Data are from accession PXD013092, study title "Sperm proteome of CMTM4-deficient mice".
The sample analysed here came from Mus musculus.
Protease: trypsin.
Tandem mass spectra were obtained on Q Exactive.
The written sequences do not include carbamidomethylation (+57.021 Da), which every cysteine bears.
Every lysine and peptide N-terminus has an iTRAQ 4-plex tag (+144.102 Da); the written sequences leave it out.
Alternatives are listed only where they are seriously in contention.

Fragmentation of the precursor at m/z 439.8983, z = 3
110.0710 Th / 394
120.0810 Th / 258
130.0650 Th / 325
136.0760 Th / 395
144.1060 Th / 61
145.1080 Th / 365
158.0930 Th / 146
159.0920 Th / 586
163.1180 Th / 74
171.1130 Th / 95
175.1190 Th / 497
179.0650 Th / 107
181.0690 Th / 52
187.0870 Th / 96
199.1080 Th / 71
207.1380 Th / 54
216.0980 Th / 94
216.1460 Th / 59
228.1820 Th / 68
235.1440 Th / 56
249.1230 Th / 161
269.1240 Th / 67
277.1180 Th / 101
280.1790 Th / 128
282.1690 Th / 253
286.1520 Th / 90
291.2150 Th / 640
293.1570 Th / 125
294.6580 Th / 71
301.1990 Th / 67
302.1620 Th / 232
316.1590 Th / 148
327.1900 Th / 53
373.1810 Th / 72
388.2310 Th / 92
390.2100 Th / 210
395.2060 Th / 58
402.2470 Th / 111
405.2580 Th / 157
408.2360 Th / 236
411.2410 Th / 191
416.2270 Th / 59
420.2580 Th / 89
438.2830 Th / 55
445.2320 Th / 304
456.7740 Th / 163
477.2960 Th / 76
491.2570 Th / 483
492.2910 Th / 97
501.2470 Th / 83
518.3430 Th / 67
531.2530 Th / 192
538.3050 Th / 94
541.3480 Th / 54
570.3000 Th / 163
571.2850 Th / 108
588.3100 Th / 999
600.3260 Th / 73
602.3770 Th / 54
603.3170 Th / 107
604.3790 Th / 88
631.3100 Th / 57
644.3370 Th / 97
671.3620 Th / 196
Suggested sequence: HYWVPTSQR (firm)
Mods: only the fixed ones
Mass error: -1.3 ppm
Matched intensity: 53%
From protein: Acyl-coenzyme A thioesterase 8 (Acot8, P58137)
Position in protein: 46-54
Taxon: Mus musculus
Order not shown by the fragments: S7-Q8
Peak annotations:
110.0710 Th / 394 [imm(H)]
120.0810 Th / 258 [none]
130.0650 Th / 325 [none]
136.0760 Th / 395 [imm(Y)]
144.1060 Th / 61 [none]
145.1080 Th / 365 [tag ion]
158.0930 Th / 146 [y1-NH3]
159.0920 Th / 586 [imm(W)]
163.1180 Th / 74 [none]
171.1130 Th / 95 [PT-CO internal]
175.1190 Th / 497 [y1]
179.0650 Th / 107 [none]
181.0690 Th / 52 [none]
187.0870 Th / 96 [none]
199.1080 Th / 71 [PT internal]
207.1380 Th / 54 [none]
216.0980 Th / 94 [SQ internal]
216.1460 Th / 59 [none]
228.1820 Th / 68 [none]
235.1440 Th / 56 [none]
249.1230 Th / 161 [none]
269.1240 Th / 67 [none]
277.1180 Th / 101 [none]
280.1790 Th / 128 [none]
282.1690 Th / 253 [b1]
286.1520 Th / 90 [y2-NH3]
291.2150 Th / 640 [none]
293.1570 Th / 125 [none]
294.6580 Th / 71 [y5^2]
301.1990 Th / 67 [none]
302.1620 Th / 232 [none]
316.1590 Th / 148 [b3^2]
327.1900 Th / 53 [none]
373.1810 Th / 72 [y3-NH3]
388.2310 Th / 92 [none]
390.2100 Th / 210 [y3]
395.2060 Th / 58 [none]
402.2470 Th / 111 [none]
405.2580 Th / 157 [none]
408.2360 Th / 236 [none]
411.2410 Th / 191 [none]
416.2270 Th / 59 [none]
420.2580 Th / 89 [none]
438.2830 Th / 55 [none]
445.2320 Th / 304 [b2]
456.7740 Th / 163 [none]
477.2960 Th / 76 [none]
491.2570 Th / 483 [y4]
492.2910 Th / 97 [none]
501.2470 Th / 83 [none]
518.3430 Th / 67 [none]
531.2530 Th / 192 [none]
538.3050 Th / 94 [none]
541.3480 Th / 54 [none]
570.3000 Th / 163 [y5-H2O]
571.2850 Th / 108 [y5-NH3]
588.3100 Th / 999 [y5]
600.3260 Th / 73 [none]
602.3770 Th / 54 [none]
603.3170 Th / 107 [a3]
604.3790 Th / 88 [none]
631.3100 Th / 57 [b3]
644.3370 Th / 97 [none]
671.3620 Th / 196 [none]